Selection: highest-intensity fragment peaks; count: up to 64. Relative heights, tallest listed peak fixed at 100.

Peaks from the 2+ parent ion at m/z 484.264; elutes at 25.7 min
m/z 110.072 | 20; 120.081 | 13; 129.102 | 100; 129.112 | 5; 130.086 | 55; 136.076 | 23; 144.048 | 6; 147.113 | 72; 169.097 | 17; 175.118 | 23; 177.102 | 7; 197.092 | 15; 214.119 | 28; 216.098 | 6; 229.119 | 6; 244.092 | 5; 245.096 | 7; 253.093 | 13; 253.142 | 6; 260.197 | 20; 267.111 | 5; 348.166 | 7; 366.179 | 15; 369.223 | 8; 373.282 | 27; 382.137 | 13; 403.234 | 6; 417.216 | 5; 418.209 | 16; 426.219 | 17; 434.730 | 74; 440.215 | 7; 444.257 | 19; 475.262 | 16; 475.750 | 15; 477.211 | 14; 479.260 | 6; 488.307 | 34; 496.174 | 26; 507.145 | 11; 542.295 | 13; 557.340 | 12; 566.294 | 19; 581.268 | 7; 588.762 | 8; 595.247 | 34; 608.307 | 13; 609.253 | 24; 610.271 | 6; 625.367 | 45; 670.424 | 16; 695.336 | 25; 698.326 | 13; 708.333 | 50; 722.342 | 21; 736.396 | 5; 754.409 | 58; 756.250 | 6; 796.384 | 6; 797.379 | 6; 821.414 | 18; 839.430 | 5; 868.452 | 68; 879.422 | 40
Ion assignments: {"147.11": "y1 +K", "260.20": "y2 +L", "373.28": "y3 +L", "488.31": "y4 +D", "625.37": "y5 +H", "754.41": "y6 +E", "868.45": "y7 +N", "434.73": "y7++", "214.12": "b2 +VN", "595.25": "b5 +EHD", "708.33": "b6 +L", "821.41": "b7 +L", "129.10": "y1-H2O", "130.09": "y1-NH3", "736.40": "y6-H2O", "426.22": "y7-NH3++", "197.09": "b2-NH3", "475.26": "p-H2O++", "475.75": "p-NH3++", "216.10": "internal NE-CO", "229.12": "internal DL", "244.09": "internal NE", "253.09": "internal HD", "267.11": "internal EH", "366.18": "internal HDL", "382.14": "internal EHD", "479.26": "internal HDLL", "110.07": "imm H"}
Candidate peptides: {"VNEHDLLK": 0.99}
Calculated mass: 966.5134 Da
From protein: Vacuolar protein sorting-associated protein 4B (VPS4B, O75351)
Location: 425-432
Protein's organism: Homo sapiens
Neutral mass: 966.513 Da
Order not fixed by the main ion series: none

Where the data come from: Taxonomy: Homo sapiens. Tandem mass spectra were obtained by HCD.